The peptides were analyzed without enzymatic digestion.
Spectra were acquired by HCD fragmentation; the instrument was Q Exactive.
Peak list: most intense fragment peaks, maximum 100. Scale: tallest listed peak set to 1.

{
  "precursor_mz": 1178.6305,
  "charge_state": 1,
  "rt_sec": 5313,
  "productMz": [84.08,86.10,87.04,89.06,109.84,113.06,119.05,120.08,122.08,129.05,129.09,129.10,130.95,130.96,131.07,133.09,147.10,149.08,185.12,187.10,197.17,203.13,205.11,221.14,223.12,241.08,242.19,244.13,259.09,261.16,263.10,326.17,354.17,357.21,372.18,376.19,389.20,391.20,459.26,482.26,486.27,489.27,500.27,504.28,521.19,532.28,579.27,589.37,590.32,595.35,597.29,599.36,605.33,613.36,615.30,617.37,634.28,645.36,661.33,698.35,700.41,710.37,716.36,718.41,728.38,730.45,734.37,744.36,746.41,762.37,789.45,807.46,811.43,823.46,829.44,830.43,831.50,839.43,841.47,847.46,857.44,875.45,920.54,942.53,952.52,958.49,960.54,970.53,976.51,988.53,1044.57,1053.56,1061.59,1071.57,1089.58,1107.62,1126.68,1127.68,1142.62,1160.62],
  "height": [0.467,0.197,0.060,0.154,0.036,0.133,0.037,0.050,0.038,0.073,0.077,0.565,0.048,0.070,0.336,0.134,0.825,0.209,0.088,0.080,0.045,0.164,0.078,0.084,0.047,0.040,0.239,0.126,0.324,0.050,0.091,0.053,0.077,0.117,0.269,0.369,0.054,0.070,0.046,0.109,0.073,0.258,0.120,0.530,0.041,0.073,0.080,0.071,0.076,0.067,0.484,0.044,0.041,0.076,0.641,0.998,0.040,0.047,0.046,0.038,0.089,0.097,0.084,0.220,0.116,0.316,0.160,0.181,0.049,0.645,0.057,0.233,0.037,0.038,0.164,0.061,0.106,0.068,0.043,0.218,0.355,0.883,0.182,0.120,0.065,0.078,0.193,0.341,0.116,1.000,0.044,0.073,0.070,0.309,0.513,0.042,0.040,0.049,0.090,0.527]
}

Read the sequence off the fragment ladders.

Precursor: m/z 1178.6305; charge: 1+; neutral mass: 1177.623 Da.

We read the b series from the N-terminus, starting from a proton (1.007):
b2 259.09: +258.08 = perhaps E + E
b3 372.18: +113.09 = L/I
b4 500.27: +128.09 = K
b5 615.30: +115.03 = D
b6 762.37: +147.07 = F
b7 875.45: +113.08 = L/I
b8 988.53: +113.08 = L/I
b9 1089.58: +101.05 = T
From the final b ion to the full peptide (MH+, water subtracted): 71.04 = A

Putting the steps together: <258.08>LKDFLLTA. This is not a full sequence. L stands for leucine or isoleucine, which have the same mass.

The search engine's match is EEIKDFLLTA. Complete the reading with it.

- EE: calculated 258.085, observed 258.08
The whole peptide comes to 1177.623 Da, against 1177.623 measured.

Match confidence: almost certain
What each peak is: {"84.08": "imm. K-NH3", "86.10": "imm. L/I", "120.08": "imm. F", "242.19": "IK internal", "244.13": "KD internal", "259.09": "b2", "261.16": "FL internal", "263.10": "DF internal", "357.21": "IKD internal", "372.18": "b3", "376.19": "DFL internal", "391.20": "KDF internal", "489.27": "DFLL internal", "500.27": "b4", "504.28": "IKDF internal", "597.29": "b5-H2O", "615.30": "b5", "734.37": "a6", "744.36": "b6-H2O", "762.37": "b6", "789.45": "y7-H2O", "807.46": "y7", "847.46": "a7", "857.44": "b7-H2O", "875.45": "b7", "920.54": "y8", "960.54": "a8", "970.53": "b8-H2O", "988.53": "b8", "1061.59": "a9", "1071.57": "b9-H2O", "1089.58": "b9", "1160.62": "parent-H2O"}